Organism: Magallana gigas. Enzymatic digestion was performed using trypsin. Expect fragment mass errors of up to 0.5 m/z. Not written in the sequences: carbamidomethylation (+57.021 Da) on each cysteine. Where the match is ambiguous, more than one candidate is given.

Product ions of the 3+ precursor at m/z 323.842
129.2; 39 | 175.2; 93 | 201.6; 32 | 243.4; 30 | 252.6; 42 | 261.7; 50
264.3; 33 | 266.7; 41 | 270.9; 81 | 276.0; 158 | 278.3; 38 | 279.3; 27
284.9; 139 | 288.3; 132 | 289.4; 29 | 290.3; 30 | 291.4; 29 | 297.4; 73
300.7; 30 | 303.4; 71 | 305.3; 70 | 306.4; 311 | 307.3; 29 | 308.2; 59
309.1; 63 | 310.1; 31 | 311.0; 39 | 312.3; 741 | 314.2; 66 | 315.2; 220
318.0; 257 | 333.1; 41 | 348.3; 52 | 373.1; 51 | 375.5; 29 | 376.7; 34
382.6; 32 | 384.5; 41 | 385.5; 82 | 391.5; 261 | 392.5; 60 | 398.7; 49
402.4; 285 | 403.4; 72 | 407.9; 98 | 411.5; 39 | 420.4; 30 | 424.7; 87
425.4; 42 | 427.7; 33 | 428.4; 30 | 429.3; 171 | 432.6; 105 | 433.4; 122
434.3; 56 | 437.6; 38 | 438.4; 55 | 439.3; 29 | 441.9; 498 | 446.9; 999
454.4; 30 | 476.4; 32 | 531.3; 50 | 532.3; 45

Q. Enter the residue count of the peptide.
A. Residue count: 8.

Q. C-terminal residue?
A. Arginine, i.e. R.

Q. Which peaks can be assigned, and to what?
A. 175.2 y1, 288.3 y2, 402.4 y3, 531.3 y4, 391.5 y6^2, 441.9 y7^2, 284.9 b5^2, 276.0 b5-H2O^2, 318.0 p-H2O^3, 403.4 y3 M+1

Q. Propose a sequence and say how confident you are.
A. STHIENIR - 99%